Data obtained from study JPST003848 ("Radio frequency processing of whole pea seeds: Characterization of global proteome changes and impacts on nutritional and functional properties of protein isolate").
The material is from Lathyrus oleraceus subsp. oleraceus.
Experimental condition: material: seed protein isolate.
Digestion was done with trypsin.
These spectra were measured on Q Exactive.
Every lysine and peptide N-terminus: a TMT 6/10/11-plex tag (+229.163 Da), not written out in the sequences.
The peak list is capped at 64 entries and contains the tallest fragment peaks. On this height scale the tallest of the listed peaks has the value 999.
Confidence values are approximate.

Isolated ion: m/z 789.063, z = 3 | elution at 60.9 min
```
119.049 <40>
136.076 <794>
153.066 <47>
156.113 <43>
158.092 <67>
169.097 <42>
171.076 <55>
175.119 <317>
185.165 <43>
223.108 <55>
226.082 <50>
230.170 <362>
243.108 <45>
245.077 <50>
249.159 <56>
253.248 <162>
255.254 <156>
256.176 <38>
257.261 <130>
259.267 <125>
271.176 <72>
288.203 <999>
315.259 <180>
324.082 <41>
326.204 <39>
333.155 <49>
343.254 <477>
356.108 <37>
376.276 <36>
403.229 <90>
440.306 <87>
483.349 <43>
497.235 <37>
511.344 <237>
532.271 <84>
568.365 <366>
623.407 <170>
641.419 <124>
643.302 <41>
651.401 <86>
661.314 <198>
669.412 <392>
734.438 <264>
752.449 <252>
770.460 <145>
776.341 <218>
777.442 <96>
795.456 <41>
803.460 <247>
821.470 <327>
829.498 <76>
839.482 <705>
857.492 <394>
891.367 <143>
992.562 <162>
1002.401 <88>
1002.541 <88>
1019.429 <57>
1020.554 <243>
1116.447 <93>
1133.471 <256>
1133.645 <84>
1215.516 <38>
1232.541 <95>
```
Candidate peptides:
1) IPAGTTSYLVNQDDEEDLR [weak, 50%]
2) LPAGTTSYLVNQDDEEDLR [weak, 50%]
The I/L forms fit the peaks equally well.
Neutral mass: 2364.167 Da
Annotated peaks for the leading candidate: 136.076: imm. Y | 158.092: y1-17 | 169.097: internal PA | 175.119: y1 | 230.170: tag ion | 243.108: internal NQ | 245.077: internal DE | 271.176: y2-17 | 288.203: y2 | 315.259: a1 | 343.254: b1 | 403.229: y3 | 440.306: b2 | 483.349: a3 | 511.344: b3 | 532.271: y4 | 568.365: b4 | 641.419: a5 | 643.302: y5-18 | 651.401: b5-18 | 661.314: y5 | 669.412: b5 | 752.449: b6-18 | 770.460: b6 | 776.341: y6 | 829.498: a7 | 839.482: b7-18 | 857.492: b7 | 891.367: y7 | 992.562: a8 | 1002.401: y8-17 | 1002.541: b8-18 | 1019.429: y8 | 1020.554: b8 | 1116.447: y9-17 | 1133.471: y9 | 1133.645: b9 | 1215.516: y10-17 | 1232.541: y10